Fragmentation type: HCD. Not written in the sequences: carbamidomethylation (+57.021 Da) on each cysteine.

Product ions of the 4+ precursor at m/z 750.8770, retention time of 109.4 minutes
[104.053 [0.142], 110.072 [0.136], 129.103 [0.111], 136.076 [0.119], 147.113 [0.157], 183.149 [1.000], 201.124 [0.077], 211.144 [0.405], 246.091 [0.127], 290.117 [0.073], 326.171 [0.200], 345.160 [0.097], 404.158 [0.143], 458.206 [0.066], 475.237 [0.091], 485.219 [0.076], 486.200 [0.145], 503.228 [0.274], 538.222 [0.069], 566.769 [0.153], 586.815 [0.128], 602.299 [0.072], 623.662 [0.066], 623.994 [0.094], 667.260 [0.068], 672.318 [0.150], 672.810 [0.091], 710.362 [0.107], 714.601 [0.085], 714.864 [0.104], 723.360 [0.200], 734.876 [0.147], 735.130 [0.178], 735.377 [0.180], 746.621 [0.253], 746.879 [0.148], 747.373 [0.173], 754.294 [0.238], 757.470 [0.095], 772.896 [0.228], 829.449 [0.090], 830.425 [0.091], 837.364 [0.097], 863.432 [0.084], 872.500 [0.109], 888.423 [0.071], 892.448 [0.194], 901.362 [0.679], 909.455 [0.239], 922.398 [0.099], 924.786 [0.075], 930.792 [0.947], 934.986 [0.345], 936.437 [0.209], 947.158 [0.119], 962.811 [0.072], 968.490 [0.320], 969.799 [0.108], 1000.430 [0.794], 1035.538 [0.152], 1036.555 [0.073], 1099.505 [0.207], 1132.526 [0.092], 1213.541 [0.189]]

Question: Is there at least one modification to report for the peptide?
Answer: Yes: oxidation on M9.

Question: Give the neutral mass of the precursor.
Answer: 2999.479 Da. Working: subtract the proton mass 1.00728 from the m/z, then multiply by 4.

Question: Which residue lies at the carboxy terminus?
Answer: Lysine, symbol K.

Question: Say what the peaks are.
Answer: Imm-M 104.053 | Imm-H 110.072 | y1-H2O 129.103 | Imm-Y 136.076 | y1 147.113 | a2 183.149 | b2 211.144 | b3 326.171 | b10^2 566.769 | y10^2 586.815 | y17^3 623.662 | y17^3+i 623.994 | b12^2 672.318 | y13^2 723.360 | parent-CH4SO^4 734.876 | parent-CH4SO^4+i 735.130 | parent-CH4SO^4+2i 735.377 | parent-NH3^4 746.621 | y7 757.470 | y14^2 772.896 | y15^2 829.449 | y23^3 863.432 | y8 872.500 | y24^3 892.448 | b25^3 909.455 | y25^3 930.792 | y17^2 934.986 | y26^3 968.490 | b10 1132.526

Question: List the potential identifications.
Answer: PLDSTSRIM[Oxidation]DPNIVGSEHYDVARGVQK, 0.99

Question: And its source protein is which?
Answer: ATP synthase F(1) complex subunit beta, mitochondrial (ATP5F1B, P06576), residues 400 to 426.

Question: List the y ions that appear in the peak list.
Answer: y1, y7, y8, y10, y13, y14, y15, y17, y23, y24, y25 and y26.